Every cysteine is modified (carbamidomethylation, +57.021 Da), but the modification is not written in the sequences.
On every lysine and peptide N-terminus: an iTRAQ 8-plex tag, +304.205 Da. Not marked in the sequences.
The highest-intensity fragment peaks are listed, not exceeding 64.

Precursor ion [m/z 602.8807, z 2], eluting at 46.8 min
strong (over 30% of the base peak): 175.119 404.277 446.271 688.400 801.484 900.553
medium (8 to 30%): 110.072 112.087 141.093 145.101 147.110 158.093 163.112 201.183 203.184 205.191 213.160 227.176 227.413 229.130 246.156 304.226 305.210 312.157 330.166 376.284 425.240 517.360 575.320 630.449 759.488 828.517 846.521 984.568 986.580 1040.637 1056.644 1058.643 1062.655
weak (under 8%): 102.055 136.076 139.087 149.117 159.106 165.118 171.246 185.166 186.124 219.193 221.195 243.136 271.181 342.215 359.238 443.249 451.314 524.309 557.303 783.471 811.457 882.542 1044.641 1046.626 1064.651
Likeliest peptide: VLLESIAR
Posterior probability: 99%
Modifications: only the fixed ones
Formula: C47[13C]7H97N14[15N]O15
Monoisotopic mass: 1203.7494 Da
Mass error: -2.1 ppm
Matched intensity: 51%
Bonds covered: 7 of 7
Order taken from the database: none
Peaks accounted for:
* 175.119 = y1
* 246.156 = y2
* 359.238 = y3
* 446.271 = y4
* 575.320 = y5
* 688.400 = y6
* 801.484 = y7
* 404.277 = b1
* 517.360 = b2
* 630.449 = b3
* 759.488 = b4
* 846.521 = b5
* 158.093 = y1-NH3
* 229.130 = y2-NH3
* 342.215 = y3-NH3
* 557.303 = y5-H2O
* 783.471 = y7-H2O
* 828.517 = b5-H2O
* 376.284 = a1
* 227.176 = internal-LL
* 312.157 = internal-LES-H2O
* 330.166 = internal-LES
* 443.249 = internal-LLES
* 102.055 = immonium E
* 112.087 = immonium R-NH3
* 305.210 = intact tag

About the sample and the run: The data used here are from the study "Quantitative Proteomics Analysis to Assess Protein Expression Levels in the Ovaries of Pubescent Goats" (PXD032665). Species of origin: Capra hircus. The sample: strain: Anhui white goat; material: ovary; itraq mix: prepubertal and pubertal ovaries. enzyme=trypsin. Note that the instrument was Q Exactive HF.